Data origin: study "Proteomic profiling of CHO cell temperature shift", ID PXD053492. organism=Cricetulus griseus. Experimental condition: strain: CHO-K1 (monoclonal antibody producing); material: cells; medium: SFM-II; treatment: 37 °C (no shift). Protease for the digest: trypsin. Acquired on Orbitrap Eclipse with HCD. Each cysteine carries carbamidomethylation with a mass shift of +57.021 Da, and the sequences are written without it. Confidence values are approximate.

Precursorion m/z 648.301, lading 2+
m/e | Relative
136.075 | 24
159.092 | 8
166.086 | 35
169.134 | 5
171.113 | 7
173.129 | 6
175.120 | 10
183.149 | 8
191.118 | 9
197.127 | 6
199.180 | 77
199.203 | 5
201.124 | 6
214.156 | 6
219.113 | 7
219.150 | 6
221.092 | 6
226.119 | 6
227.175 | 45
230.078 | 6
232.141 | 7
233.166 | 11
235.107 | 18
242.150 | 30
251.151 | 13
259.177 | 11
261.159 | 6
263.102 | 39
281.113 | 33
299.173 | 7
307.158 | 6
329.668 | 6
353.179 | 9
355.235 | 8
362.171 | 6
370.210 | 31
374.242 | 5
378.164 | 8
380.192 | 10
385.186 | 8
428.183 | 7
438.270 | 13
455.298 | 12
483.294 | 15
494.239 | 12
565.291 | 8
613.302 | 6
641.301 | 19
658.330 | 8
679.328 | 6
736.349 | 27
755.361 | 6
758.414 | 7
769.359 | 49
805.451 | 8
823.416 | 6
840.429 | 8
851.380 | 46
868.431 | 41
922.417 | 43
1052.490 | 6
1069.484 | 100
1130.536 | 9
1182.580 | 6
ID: IHENFQVFDF - 99%
Chemical formula: C62H82N14O17; Monoisotopic mass: 1294.5982 Da; Bonds covered: 8 of 9; Neutral mass: 1294.587 Da; Residues the ladder does not order: I1-H2
Identified fragments: b6 769.359; b7 868.431; y2-H2O 263.102; y1 166.086; y2 281.113; b5 641.301; b2 251.151; b4 494.239; b3 380.192; b9 1130.536; b6^2 385.186; y3 428.183; int. VFD 362.171